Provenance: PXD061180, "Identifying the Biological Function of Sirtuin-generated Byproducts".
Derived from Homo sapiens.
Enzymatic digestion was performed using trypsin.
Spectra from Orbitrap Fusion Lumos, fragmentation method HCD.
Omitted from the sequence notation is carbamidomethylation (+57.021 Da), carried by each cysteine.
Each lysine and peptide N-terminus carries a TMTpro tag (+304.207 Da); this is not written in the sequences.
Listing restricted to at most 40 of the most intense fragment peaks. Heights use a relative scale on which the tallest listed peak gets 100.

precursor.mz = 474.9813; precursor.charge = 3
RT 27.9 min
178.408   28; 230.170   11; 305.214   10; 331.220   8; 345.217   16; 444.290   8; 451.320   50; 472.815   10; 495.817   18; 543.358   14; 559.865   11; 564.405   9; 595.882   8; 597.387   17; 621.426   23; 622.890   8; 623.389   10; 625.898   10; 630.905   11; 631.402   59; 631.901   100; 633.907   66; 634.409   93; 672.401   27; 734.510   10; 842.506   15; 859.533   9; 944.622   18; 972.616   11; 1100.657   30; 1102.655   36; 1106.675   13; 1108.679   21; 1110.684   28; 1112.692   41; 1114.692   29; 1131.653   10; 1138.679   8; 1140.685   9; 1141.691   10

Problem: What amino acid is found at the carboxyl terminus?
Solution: Residue: lysine (K).

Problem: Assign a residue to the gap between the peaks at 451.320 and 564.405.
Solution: Observed difference: 113.085. Matching residue: leucine or isoleucine (L/I). Residue mass: 113.084.

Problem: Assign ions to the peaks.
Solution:
451.32  y_1 +K
564.41  y_2 +I
621.43  y_3 +G
734.51  y_4 +L
345.22  b_3(2+) +RVE
859.53  b_5 +LG
972.62  b_6 +I
543.36  b_2-NH3
672.40  b_3-NH3
842.51  b_5-NH3
944.62  a_6
305.21  cleaved tag

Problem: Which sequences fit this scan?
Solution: RVELGIK
Certainty: confident

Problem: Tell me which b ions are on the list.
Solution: b3, b5 and b6.

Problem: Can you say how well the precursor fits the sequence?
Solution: The calculated value is m/z 474.9811, and the resulting error is +0.4 ppm.

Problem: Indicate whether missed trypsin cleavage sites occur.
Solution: n = 1; after R1.